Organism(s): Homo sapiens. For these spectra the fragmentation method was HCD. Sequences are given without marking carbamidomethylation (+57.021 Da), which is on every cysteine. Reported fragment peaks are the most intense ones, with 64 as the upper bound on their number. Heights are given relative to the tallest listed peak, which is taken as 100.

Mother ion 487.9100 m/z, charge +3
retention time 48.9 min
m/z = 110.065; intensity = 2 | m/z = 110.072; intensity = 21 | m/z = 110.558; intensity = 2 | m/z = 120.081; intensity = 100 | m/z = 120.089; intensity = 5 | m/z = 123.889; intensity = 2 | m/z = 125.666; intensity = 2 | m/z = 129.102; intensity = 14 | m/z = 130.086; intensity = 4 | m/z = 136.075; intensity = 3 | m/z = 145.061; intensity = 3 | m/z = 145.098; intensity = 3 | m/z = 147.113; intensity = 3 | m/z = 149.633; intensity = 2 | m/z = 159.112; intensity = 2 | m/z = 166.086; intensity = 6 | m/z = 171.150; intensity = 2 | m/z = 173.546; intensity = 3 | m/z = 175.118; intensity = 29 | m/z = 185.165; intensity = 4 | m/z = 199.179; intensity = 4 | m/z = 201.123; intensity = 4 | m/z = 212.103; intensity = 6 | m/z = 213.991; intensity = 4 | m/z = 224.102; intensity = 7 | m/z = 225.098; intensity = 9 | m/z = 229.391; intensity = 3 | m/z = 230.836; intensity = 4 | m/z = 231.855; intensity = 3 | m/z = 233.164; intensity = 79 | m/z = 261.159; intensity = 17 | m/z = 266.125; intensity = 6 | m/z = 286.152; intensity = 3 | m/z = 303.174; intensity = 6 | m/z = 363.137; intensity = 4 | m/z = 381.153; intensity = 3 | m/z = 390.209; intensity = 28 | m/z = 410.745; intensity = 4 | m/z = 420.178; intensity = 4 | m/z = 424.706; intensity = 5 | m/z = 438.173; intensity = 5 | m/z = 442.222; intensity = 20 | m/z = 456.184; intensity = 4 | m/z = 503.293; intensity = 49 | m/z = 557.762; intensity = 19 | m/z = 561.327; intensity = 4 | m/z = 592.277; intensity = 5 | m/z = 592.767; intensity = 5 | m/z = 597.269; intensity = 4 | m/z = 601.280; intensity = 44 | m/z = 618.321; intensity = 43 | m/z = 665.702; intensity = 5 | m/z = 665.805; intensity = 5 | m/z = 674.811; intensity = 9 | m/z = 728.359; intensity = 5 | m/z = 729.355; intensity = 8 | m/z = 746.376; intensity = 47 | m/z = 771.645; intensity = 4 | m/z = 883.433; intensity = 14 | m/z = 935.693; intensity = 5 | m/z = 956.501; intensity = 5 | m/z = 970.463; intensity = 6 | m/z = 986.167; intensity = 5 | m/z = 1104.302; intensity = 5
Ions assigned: 175.118 -> y1, 303.174 -> y2, 390.209 -> y3, 503.293 -> y4, 618.321 -> y5, 746.376 -> y6, 883.433 -> y7, 442.222 -> y7 2+, 970.463 -> y8, 557.762 -> y10 2+, 601.280 -> y11 2+, 674.811 -> y12 2+, 261.159 -> b2, 286.152 -> y2-NH3, 728.359 -> y6-H2O, 729.355 -> y6-NH3, 592.277 -> y11-H2O 2+, 592.767 -> y11-NH3 2+, 665.805 -> y12-H2O 2+, 233.164 -> a2, 145.061 -> int(SG), 201.123 -> int(LS), 225.098 -> int(SH), 266.125 -> int(HQ), 381.153 -> int(HQD), 110.072 -> imm H, 120.081 -> imm F
Candidates, best first:
* LFSGSSHQDLSQR: 90%
Modified residues: none
Theoretical neutral mass: 1460.7008 Da
Share of listed intensity explained: 79%
Protein match: Ribose-phosphate pyrophosphokinase 2 (PRPS2, P11908)
Location: 6-18
Measured neutral mass: 1460.708 Da
Stretches of unproven order: G4-S5